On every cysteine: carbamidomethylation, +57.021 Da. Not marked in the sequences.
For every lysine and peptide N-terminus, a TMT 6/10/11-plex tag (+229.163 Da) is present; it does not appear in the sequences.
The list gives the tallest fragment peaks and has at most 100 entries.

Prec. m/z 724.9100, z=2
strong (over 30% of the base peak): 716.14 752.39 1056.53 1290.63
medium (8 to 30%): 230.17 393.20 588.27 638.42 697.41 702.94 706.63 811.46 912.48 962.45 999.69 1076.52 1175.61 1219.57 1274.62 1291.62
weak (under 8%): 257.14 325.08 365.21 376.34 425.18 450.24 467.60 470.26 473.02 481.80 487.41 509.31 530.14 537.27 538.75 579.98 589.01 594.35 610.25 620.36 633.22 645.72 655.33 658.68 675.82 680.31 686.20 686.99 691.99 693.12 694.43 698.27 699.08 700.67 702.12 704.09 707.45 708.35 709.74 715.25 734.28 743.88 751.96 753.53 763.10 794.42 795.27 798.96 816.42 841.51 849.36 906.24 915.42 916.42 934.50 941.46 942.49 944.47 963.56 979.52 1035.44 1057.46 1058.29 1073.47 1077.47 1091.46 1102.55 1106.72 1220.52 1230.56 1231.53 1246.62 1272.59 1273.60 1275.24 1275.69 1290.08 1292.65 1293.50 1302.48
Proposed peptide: YGSTNPINVVR
Estimated probability: 0.99
Lower-ranked matches: -
Elemental formula: C61[13C]4H106N17[15N]O19
Error: +4.7 ppm
Cleavages seen: 10 of 10
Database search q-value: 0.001
Protein's organism: Escherichia coli
Cleavage: one end was not made by the enzyme
Matched peaks:
257.14 → y2-NH3
365.21 → a1
393.20 → b1
450.24 → b2
470.26 → y4-NH3
487.41 → y4
509.31 → a3
537.27 → b3
610.25 → a4
620.36 → b4-H2O
638.42 → b4
697.41 → y6
698.27 → y6 iso1
716.14 → precursor-H2O^2+
734.28 → b5-H2O
752.39 → b5
753.53 → b5 iso1
794.42 → y7-NH3
795.27 → y7-NH3 iso1
811.46 → y7
849.36 → b6
912.48 → y8
934.50 → a7
944.47 → b7-H2O
962.45 → b7
963.56 → b7 iso1
999.69 → y9
1056.53 → y10
1057.46 → y10 iso1
1076.52 → b8
1077.47 → b8 iso1
1175.61 → b9
1274.62 → b10

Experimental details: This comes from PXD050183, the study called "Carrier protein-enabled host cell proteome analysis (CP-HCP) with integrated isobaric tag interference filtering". Sample species: Escherichia coli. Sample details: strain: DH5-alpha; material: cell lysate digest; medium: LB broth. Cleavage enzyme: trypsin. Mass spectrometer Orbitrap Fusion, fragmentation CID. Fragments were measured at unit resolution, so match them within 0.5 m/z.